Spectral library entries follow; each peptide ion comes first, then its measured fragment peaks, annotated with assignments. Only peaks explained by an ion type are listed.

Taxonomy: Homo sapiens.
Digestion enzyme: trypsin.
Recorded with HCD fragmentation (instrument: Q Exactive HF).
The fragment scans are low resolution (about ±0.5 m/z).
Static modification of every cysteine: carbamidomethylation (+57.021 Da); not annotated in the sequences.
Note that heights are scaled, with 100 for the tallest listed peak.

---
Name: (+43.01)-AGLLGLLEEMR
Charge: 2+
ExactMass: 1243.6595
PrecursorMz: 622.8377
m_z: [257.3,267.1,285.2,306.0,398.3,435.2,455.4,456.4,564.4,677.3,678.5,773.4,790.5,791.6,847.4,848.4,960.7,961.5,1130.7]
y: [34.7,4.9,28.6,8.7,8.8,5.1,26.0,4.5,8.0,13.8,5.3,4.8,10.8,4.6,100.0,54.2,44.4,16.8,6.2]
assignment: ["a3","b3-18","b3","y2","b4","y3","b5","b5 iso1","y4","y5","y5 iso1","y6-17","y6","y6 iso1","y7","y7 iso1","y8","y8 iso1","y10"]
How sure: 0.85